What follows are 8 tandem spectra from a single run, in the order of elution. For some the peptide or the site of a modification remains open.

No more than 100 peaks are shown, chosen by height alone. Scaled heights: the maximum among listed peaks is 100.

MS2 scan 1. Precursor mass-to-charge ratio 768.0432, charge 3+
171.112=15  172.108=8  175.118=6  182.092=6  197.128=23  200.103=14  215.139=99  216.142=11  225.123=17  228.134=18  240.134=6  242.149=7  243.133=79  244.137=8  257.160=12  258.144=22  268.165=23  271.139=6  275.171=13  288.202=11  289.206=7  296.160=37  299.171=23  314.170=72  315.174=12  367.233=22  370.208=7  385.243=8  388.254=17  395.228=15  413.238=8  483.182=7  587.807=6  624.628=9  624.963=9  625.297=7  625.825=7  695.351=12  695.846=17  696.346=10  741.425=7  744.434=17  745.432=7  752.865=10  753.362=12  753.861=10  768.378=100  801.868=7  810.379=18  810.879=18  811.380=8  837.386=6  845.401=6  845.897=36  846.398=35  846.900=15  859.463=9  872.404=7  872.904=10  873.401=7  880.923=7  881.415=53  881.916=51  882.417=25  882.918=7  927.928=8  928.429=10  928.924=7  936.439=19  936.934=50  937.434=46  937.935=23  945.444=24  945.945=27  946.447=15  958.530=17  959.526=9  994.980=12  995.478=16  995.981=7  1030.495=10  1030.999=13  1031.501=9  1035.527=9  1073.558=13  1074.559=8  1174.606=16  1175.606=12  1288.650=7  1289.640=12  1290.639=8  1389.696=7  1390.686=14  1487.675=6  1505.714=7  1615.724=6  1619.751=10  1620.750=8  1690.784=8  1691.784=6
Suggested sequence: no confident match

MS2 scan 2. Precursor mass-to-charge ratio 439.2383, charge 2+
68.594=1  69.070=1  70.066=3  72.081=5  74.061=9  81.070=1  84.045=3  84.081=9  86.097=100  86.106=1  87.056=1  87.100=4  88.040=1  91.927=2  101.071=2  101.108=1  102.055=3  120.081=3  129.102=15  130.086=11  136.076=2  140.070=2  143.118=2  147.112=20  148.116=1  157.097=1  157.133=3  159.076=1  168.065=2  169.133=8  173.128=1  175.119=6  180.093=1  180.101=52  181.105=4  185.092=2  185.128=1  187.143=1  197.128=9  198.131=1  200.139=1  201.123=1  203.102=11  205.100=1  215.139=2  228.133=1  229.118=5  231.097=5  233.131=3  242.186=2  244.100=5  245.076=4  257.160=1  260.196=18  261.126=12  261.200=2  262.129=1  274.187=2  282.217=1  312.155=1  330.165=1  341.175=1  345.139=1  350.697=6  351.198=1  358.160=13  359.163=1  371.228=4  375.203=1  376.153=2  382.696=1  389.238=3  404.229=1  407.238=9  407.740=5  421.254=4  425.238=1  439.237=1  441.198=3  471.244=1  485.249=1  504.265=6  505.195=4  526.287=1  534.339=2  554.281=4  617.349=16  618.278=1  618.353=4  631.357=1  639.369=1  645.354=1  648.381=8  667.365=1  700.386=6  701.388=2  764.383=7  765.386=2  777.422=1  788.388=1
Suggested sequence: LM(ox)IDEIK (prob. 99%)
Formula: C38H68N8O13S
Calculated mass: 876.4627 Da
Peaks accounted for: 84.045 immonium E-18, 84.081 immonium K-17, 86.097 immonium L/I, 87.100 immonium L/I 13C, 88.040 immonium D, 101.108 immonium K, 102.055 immonium E, 129.102 y1-18, 130.086 y1-17, 147.112 y1, 148.116 y1 13C, 197.128 b2-64, 198.131 b2-64 13C, 201.123 int. ID-28, 229.118 int. ID, 233.131 a2, 242.186 y2-18, 245.076 int. DE, 260.196 y2, 261.126 b2, 261.200 y2 13C, 262.129 b2 13C, 350.697 y6-64(2+), 351.198 y6-64(2+) 13C, 358.160 int. IDE, 359.163 int. IDE 13C, 371.228 y3-18, 376.153 int. M(ox)ID, 382.696 y6(2+), 389.238 y3, 407.238 precursor-64(2+), 407.740 precursor-64(2+) 13C, 425.238 b4-64, 439.237 precursor(2+), 471.244 int. IDEI, 504.265 y4, 505.195 int. M(ox)IDE, 554.281 b5-64, 617.349 y5, 618.278 b5, 618.353 y5 13C, 667.365 b6-64, 700.386 y6-64, 701.388 y6-64 13C, 764.383 y6, 765.386 y6 13C

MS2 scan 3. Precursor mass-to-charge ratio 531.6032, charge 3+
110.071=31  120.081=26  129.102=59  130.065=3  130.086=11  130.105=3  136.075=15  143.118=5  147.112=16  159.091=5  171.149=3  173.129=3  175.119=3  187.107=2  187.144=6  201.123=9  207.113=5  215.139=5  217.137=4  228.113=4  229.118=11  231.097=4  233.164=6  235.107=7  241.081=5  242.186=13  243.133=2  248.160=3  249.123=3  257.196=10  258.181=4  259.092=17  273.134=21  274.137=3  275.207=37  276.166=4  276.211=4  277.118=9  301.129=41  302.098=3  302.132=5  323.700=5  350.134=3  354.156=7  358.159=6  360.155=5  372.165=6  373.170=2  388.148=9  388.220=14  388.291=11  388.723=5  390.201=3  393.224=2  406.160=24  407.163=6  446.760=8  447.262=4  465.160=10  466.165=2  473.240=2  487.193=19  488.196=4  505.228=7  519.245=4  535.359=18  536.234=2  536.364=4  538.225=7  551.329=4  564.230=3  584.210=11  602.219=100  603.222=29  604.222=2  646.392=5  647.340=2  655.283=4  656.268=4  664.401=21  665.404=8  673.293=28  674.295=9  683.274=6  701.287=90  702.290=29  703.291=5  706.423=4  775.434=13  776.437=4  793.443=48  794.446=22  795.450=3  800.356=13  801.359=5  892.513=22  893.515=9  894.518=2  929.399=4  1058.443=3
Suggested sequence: no peptide assigned

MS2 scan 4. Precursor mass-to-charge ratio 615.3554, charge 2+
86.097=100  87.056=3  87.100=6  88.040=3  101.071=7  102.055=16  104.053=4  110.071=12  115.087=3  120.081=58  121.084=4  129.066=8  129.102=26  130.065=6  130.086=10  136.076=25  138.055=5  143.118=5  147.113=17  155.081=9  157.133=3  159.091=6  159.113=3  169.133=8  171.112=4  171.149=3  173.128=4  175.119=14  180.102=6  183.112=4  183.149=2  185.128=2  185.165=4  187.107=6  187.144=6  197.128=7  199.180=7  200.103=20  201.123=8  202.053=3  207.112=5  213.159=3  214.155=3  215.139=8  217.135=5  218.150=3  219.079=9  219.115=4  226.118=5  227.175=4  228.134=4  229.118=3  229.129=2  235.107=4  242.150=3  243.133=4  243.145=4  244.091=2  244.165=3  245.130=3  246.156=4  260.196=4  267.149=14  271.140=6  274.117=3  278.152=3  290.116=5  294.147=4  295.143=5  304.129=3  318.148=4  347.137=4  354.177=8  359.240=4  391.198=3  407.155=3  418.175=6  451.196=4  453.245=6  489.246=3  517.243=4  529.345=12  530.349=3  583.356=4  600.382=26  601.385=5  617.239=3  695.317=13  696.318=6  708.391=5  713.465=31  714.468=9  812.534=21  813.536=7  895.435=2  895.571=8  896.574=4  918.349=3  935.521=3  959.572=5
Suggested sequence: unassigned

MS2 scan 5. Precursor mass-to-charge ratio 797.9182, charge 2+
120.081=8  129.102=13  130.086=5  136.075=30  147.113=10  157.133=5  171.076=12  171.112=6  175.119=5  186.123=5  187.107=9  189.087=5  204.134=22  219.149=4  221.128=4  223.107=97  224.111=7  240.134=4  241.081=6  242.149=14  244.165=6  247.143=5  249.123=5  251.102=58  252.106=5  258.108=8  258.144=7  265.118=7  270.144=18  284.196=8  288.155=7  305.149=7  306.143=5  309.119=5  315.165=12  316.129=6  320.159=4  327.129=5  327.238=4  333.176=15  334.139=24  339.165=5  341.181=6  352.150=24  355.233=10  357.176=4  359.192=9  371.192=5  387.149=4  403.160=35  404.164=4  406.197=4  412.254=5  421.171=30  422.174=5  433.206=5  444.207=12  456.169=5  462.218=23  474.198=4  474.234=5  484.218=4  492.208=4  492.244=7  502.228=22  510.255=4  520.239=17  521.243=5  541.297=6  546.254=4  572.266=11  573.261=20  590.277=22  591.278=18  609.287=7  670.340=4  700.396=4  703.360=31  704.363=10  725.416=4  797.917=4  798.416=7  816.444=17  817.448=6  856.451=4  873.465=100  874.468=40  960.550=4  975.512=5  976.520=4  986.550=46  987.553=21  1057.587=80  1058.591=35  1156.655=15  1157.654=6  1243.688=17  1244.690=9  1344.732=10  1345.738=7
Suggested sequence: no peptide assigned

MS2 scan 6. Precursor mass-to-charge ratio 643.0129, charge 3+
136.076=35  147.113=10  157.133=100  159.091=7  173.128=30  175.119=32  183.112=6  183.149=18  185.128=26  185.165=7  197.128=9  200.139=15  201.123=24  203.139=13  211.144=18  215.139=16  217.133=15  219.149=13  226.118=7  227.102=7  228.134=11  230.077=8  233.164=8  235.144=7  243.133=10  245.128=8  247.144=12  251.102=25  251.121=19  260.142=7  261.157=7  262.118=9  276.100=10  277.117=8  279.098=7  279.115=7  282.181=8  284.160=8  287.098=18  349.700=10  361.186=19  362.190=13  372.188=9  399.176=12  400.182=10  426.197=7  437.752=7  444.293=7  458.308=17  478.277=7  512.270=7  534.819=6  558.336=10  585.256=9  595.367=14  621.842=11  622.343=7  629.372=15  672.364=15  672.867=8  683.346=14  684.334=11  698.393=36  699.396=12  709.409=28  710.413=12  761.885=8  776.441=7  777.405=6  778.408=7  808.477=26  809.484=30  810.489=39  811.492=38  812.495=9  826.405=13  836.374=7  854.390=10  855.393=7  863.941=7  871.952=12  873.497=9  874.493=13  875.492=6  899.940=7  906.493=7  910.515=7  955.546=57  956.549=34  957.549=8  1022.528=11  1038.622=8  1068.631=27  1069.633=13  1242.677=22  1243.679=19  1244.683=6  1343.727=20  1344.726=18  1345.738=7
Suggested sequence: unknown

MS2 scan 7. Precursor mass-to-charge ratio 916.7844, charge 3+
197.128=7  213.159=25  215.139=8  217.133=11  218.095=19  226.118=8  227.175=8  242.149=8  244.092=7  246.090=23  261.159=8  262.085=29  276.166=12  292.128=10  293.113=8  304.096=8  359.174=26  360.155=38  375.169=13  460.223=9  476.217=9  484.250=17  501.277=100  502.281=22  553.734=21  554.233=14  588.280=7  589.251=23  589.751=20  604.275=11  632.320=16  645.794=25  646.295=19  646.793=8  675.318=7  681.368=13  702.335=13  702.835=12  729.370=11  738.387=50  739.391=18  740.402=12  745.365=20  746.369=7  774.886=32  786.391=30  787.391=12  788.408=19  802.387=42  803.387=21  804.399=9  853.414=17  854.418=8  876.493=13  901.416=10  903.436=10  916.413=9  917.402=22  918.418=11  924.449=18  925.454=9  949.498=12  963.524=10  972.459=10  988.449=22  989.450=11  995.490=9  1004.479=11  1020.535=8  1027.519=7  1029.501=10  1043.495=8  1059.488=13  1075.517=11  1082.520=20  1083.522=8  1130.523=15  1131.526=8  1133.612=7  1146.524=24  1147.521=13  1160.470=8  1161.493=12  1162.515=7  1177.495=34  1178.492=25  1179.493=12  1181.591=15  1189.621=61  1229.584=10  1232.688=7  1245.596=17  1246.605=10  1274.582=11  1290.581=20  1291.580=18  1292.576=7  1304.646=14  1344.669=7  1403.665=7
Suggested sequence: no confident match

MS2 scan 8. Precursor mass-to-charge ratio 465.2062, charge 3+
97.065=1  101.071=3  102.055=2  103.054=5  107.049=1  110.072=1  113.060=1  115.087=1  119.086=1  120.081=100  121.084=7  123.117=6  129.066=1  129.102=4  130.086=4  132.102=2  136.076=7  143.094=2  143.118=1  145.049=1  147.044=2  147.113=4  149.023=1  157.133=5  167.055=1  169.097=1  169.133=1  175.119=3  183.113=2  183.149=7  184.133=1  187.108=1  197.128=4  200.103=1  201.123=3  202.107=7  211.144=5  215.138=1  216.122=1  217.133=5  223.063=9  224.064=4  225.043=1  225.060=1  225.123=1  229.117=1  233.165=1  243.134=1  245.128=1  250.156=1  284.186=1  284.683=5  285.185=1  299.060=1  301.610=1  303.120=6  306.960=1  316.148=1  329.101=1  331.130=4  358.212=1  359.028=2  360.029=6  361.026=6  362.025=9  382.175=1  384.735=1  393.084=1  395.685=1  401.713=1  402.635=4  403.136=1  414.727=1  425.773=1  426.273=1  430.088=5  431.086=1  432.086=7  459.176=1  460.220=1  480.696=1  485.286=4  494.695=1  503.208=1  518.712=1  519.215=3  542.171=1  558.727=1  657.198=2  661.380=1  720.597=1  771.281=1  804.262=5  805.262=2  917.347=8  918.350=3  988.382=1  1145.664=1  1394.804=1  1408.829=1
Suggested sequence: no reliable match

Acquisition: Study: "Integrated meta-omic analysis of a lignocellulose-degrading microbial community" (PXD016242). Sample conditions: organism: SEM1b microbial consortium (Ruminiclostridium thermocellum, Coprothermobacter proteolyticus, Methanothermobacter thermautotrophicus and others); material: cells from culture; medium: spruce cellulose medium; time: 18 h. The protein sample was treated with trypsin for digestion. Tandem mass spectra were obtained on Q Exactive by means of HCD fragmentation.